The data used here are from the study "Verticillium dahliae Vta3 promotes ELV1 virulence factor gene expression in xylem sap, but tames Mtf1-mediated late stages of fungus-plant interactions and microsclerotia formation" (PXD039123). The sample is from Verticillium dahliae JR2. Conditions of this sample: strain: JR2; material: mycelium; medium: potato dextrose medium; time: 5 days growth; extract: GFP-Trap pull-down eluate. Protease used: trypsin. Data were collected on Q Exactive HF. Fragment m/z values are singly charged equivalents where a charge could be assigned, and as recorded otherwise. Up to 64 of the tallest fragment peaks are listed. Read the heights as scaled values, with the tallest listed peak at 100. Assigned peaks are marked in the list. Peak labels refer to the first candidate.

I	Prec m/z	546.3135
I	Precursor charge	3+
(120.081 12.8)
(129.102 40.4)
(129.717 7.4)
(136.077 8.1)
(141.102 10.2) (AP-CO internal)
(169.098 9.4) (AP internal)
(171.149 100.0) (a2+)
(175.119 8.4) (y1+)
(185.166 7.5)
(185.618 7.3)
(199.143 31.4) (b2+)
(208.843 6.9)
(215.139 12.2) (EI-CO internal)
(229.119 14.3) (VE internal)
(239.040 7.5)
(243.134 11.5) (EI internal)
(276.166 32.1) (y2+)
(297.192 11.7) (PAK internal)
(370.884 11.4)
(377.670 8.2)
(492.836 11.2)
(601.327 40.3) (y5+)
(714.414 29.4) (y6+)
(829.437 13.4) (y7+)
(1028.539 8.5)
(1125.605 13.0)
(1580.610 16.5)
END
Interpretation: VVEIAPAKDLPVETR, confident, 99%
Matched intensity: 66% | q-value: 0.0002 | Precursor neutral mass: 1635.919 Da